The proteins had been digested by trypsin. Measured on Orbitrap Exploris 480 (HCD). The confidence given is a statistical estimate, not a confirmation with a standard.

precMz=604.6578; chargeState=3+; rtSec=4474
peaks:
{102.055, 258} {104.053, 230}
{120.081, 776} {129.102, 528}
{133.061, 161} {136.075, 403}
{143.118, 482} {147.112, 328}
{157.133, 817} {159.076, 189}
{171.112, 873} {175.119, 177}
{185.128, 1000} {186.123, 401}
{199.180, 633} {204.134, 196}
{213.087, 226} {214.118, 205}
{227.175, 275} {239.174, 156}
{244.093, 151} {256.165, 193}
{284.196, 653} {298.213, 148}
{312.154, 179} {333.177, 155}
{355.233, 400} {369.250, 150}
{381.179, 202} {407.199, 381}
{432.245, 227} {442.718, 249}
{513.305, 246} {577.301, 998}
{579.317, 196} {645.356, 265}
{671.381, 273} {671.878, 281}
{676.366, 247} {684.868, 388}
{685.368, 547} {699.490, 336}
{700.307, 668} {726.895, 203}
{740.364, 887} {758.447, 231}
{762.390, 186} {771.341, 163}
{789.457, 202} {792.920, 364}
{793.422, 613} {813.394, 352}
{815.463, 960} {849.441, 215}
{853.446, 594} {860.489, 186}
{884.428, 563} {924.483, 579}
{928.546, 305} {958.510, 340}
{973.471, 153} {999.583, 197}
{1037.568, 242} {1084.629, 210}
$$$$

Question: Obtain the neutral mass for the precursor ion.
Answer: First m/z − 1.00728, then × 3: 1810.952 Da.

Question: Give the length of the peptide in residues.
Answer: 18 residues.

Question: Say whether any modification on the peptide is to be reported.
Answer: Yes. Mods: carbamidomethylation on C2.

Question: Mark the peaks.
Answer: 102.055 [E immonium]; 129.102 [y1-H2O]; 147.112 [y1]; 186.123 [y2-H2O]; 204.134 [y2]; 256.165 [int ALA]; 284.196 [int LGL]; 298.213 [int LAL]; 333.177 [y3]; 355.233 [int LALG]; 369.250 [int ALAL]; 407.199 [b8 2+]; 432.245 [y4]; 442.718 [b9 2+]; 513.305 [y5-H2O]; 645.356 [y6]; 700.307 [b7]; 758.447 [y7]; 813.394 [b8]; 815.463 [y8]; 884.428 [b9]; 928.546 [y9]; 999.583 [y10]

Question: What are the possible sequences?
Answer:
  AC(+57.02)KGDPALALGLNVVEGK 99%

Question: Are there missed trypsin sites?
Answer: 1, located after K3.